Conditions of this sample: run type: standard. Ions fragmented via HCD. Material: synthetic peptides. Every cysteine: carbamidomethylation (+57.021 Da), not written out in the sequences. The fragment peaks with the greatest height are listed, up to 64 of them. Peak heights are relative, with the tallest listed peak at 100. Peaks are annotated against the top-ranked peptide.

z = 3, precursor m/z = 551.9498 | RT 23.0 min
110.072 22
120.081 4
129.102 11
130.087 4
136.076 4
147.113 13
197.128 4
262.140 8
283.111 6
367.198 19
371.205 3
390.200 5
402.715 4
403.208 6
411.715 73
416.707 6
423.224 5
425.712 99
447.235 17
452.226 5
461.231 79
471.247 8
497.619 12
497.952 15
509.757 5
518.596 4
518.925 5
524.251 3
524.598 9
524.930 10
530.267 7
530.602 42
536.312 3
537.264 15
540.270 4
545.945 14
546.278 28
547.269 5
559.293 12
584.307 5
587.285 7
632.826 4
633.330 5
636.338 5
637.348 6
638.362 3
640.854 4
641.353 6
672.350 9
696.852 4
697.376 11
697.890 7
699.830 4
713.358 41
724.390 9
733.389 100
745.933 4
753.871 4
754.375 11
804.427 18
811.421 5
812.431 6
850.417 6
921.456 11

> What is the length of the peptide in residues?
The peptide has 14 residues.

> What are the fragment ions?
y6: 733.389
b7++: 425.712
b8++: 461.231
b6: 713.358
p-NH3+++: 546.278
Imm-H: 110.072
y6++: 367.198
y7: 804.427
y4: 537.264
p-H2O+++: 545.945
y1: 147.113
b10++: 559.293
b13++: 754.375
y1-H2O: 129.102
b8: 921.456
y8++: 471.247
y2: 262.140
int PVFQD: 587.285
b7-H2O++: 416.707
b7: 850.417
b11++ isotope: 633.330
b8-H2O++: 452.226
y13+++: 518.925
y3: 390.200
y5: 636.338
b9++: 509.757
y1-NH3: 130.087
b11++: 632.826
y7++: 402.715
int PV: 197.128
y12++: 699.830
b2-NH3++: 120.081
b12++: 696.852
b3: 371.205

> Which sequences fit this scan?
VRDINDHAPVFQDK [near certain, 99%]